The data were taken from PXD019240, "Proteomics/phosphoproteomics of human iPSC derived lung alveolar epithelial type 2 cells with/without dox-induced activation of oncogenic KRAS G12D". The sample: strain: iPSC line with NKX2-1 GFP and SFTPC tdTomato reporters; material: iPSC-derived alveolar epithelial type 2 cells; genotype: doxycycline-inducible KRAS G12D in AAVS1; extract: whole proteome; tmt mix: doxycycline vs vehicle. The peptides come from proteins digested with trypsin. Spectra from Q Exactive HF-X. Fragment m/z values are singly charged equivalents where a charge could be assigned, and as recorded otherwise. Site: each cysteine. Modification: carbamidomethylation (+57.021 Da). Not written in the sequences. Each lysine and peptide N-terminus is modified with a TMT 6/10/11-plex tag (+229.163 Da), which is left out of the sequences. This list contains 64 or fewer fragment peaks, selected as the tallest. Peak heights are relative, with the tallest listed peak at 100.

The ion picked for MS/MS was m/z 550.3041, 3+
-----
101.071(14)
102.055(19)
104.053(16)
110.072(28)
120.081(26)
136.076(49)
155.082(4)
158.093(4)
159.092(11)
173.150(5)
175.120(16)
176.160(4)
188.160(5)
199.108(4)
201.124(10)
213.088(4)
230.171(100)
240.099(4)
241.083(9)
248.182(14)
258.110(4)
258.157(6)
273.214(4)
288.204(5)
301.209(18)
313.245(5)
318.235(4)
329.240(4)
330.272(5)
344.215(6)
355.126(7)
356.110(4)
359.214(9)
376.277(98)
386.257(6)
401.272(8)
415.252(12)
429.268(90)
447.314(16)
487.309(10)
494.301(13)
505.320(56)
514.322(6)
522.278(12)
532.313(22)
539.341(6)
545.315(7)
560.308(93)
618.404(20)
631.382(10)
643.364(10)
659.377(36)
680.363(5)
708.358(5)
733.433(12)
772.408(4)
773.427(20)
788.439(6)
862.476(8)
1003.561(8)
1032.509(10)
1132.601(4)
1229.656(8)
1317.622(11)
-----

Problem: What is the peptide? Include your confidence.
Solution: AQMVQEDLEK
Conf.: 0.99
Also possible: none close

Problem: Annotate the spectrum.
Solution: 376.28 is y1 +K, 505.32 is y2 +E, 618.40 is y3 +L, 733.43 is y4 +D, 862.48 is y5 +E, 301.21 is b1 +A, 429.27 is b2 +Q, 560.31 is b3 +M, 659.38 is b4 +V, 487.31 is y2-H2O, 273.21 is a1, 401.27 is a2, 532.31 is a3, 631.38 is a4, 240.10 is int(QE-H2O), 258.11 is int(QE), 101.07 is imm Q, 102.06 is imm E, 104.05 is imm M, 230.17 is intact tag